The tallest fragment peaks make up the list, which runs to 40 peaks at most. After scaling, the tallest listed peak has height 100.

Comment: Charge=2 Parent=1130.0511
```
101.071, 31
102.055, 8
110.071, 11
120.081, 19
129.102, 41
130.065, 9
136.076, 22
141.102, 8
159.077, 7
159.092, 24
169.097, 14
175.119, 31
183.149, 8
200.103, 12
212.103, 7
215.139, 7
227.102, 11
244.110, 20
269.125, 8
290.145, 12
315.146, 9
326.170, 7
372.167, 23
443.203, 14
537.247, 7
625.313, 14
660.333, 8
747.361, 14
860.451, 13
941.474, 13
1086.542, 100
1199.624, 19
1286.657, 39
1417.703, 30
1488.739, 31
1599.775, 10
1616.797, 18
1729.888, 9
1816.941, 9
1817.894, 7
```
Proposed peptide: GWQASLQAMSLPELSGALEDR
How sure: very likely
Could also be: none
Modified residues: none
Formula: C97H155N27O33S
Monoisotopic mass: 2258.1001 Da
Error: -5.5 ppm
Intensity explained: 72%
Bond coverage: 15 of 20
Observed mass: 2258.088 Da
Ions assigned:
```
101.071, 31 (Imm-Q)
102.055, 8 (Imm-E)
110.071, 11 (?)
120.081, 19 (?)
129.102, 41 (?)
130.065, 9 (?)
136.076, 22 (?)
141.102, 8 (?)
159.077, 7 (int. AS)
159.092, 24 (Imm-W)
169.097, 14 (?)
175.119, 31 (y1)
183.149, 8 (?)
200.103, 12 (int. QA)
212.103, 7 (?)
215.139, 7 (?)
227.102, 11 (int. PE)
244.110, 20 (b2)
269.125, 8 (?)
290.145, 12 (y2)
315.146, 9 (int. WQ)
326.170, 7 (?)
372.167, 23 (b3)
443.203, 14 (b4)
537.247, 7 (?)
625.313, 14 (b6-H2O)
660.333, 8 (y6)
747.361, 14 (y7)
860.451, 13 (y8)
941.474, 13 (?)
1086.542, 100 (y10)
1199.624, 19 (y11)
1286.657, 39 (y12)
1417.703, 30 (y13)
1488.739, 31 (y14)
1599.775, 10 (b15)
1616.797, 18 (y15)
1729.888, 9 (y16)
1816.941, 9 (?)
1817.894, 7 (?)
```

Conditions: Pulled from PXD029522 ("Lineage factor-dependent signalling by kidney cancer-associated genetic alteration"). Source organism: Homo sapiens. Experimental condition: material: cells; health: clear cell renal cell carcinoma; treatment: anti-HIF2A pull-down. Proteolysis was carried out with trypsin. Setup: Q Exactive, HCD.